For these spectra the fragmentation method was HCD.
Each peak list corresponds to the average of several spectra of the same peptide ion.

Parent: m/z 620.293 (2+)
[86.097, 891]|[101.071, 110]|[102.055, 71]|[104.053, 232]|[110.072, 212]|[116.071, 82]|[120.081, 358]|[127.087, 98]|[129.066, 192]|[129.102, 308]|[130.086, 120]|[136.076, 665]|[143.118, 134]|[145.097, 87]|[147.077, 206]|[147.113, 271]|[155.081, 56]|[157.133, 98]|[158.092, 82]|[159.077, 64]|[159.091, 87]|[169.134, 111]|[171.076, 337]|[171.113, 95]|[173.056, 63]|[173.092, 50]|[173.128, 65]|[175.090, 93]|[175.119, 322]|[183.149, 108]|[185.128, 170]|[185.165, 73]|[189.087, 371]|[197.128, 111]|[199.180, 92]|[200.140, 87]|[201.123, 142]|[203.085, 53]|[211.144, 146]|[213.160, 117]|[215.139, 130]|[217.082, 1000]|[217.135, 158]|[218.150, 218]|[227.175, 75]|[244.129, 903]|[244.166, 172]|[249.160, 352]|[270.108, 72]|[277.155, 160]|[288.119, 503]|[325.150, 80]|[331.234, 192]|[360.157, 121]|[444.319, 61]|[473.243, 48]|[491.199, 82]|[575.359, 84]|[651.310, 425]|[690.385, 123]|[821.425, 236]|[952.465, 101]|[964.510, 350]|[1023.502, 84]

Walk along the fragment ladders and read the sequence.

The neutral mass is 1238.571 Da for the 2+ precursor at m/z 620.293.

Beginning at water plus a proton (19.018), read the y ions from the C-terminus:
y1 147.113: +128.095 = K
y2 218.150: +71.037 = A
y3 331.234: +113.084 = L/I
y4 444.319: +113.085 = L/I
y5 575.359: +131.040 = M
y6 690.385: +115.026 = D
y7 821.425: +131.040 = M
y8 952.465: +131.040 = M
y9 1023.502: +71.037 = A
Step from the final y ion to the whole peptide (MH+): 216.08 = maybe C + L/I, or D + T, or E + S; order not shown

From the N-terminus, the b series, with one proton (1.007) as its origin:
b2 217.082: +216.075 = maybe C + L/I, or D + T, or E + S; order not shown
b3 288.119: +71.037 = A

Combined: <216.075>AMMDMLLAK. These steps give only the mass of each gap. Leu and Ile weigh the same, so both are written L.

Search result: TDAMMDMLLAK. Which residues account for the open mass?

TD accounts for the 216.075 gap (calc. 216.075).
Its calculated mass is 1238.571 Da, and the precursor gives 1238.571.

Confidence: very high, 99%
Identified fragments: b2 217.08, imm. L/I 86.10, b3 288.12, a2 189.09, y1-H2O 129.10, y1 147.11, y7 821.43, imm. M 104.05, y2 218.15, y3 331.23, y2-NH3 201.12, y6 690.39, int. DML 360.16, y1-NH3 130.09, y8 952.47, y2-H2O 200.14, y5 575.36, y9 1023.50, int. MDML 491.20, b3-H2O 270.11, y4 444.32, int. DMLL 473.24